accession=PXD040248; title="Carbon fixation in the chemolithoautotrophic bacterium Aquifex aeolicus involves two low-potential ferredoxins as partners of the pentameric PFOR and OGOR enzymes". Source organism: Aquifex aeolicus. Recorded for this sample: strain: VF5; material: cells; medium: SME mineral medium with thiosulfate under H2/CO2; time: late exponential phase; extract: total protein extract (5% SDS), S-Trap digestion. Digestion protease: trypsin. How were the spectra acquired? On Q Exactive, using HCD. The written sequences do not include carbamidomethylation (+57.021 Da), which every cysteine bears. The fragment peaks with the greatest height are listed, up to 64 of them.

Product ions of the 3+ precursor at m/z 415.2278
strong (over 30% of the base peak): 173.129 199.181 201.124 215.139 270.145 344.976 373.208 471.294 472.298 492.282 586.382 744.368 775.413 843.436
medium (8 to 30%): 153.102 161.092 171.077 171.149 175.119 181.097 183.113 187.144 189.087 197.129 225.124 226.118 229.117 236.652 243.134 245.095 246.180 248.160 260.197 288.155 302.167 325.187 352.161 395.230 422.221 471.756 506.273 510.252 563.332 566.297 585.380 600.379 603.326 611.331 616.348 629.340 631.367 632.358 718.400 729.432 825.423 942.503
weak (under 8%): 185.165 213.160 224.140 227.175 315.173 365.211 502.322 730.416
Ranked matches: {"ISTVVDHPFTK": "near certain, 99%"}
Formula: C57H90N14O17
Error: +0.6 ppm
Share of listed intensity explained: 38%
Bond coverage: 8 of 10
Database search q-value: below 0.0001
Organism: Aquifex aeolicus
Measured neutral mass: 1242.662 Da
Fragment assignments:
173.13: a2
492.28: y4
843.44: y7
201.12: b2
744.37: y6
270.15: internal STV-H2O
942.50: y8
629.34: y5
471.76: y8^2+
422.22: y7^2+
611.33: y5-H2O
248.16: y2
395.23: y3
825.42: y7-H2O
183.11: b2-H2O
288.16: internal STV
352.16: internal VDH
315.17: y5^2+